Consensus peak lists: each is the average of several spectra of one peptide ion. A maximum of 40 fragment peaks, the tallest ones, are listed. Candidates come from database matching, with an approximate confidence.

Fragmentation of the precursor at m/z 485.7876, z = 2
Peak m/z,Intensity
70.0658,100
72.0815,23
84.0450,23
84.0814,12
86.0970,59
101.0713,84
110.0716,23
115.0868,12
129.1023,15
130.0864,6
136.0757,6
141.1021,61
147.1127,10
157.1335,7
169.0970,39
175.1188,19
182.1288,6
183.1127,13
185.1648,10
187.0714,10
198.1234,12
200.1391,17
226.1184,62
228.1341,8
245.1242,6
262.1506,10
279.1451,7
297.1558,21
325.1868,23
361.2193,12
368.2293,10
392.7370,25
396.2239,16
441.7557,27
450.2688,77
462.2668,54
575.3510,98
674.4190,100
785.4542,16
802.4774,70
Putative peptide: APQVITVSR
Estimated probability: 0.99
PTMs: none; Elemental formula: C42H75N13O13; Intensity explained: 89%; Cleavages seen: 8 of 8; Source protein: Uncharacterized protein YebY (yebY, P64506); Order not shown by the fragments: none
Identified fragments:
y1	175.1188
y2	262.1506
y3	361.2193
y4	462.2668
y5	575.3510
y6	674.4190
y7	802.4774
y8²⁺	450.2688
b2	169.0970
b3	297.1558
b4	396.2239
y2-NH3	245.1242
y7-NH3	785.4542
y7-H2O²⁺	392.7370
y8-NH3²⁺	441.7557
b3-H2O	279.1451
a2	141.1021
a4	368.2293
int PQ-CO	198.1234
int QV-CO	200.1391
int PQ	226.1184
int QV	228.1341
int PQV	325.1868
imm. P	70.0658
imm. V	72.0815
imm. Q-NH3	84.0450
imm. L/I	86.0970
imm. Q	101.0713

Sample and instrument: Source species: Escherichia coli. Fragmentation was done with HCD.